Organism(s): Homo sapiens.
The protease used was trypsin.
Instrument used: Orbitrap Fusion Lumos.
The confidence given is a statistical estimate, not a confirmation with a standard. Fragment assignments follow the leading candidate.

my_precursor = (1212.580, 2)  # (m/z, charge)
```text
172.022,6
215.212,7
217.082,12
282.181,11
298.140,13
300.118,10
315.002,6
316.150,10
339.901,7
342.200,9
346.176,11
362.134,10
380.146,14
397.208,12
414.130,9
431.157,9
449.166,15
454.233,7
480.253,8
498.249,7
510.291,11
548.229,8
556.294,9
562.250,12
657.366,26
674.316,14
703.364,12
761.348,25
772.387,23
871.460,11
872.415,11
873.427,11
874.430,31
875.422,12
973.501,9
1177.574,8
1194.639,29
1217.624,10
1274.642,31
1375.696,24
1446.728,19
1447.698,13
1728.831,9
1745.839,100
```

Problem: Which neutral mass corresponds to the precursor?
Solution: The expression (m/z − 1.00728) × 2 evaluates to 2423.145 Da.

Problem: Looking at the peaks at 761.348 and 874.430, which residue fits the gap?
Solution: The distance between the peaks is 113.082, which fits the residue mass of leucine or isoleucine (L/I), 113.084.

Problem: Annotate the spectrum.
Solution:
m/z 454.23: y4
m/z 674.32: y6
m/z 761.35: y7
m/z 874.43: y8
m/z 973.50: y9
m/z 1217.62: y11
m/z 1274.64: y12
m/z 1375.70: y13
m/z 1446.73: y14
m/z 1745.84: y17
m/z 873.43: y17^2
m/z 316.15: b3
m/z 1728.83: y17-17
m/z 298.14: b3-18
m/z 217.08: internal-SE
m/z 300.12: internal-PSD
m/z 362.13: internal-SEY-18
m/z 380.15: internal-SEY

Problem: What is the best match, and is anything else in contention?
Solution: VSEYSLPSDATGPFVLSGYSGYK, 99%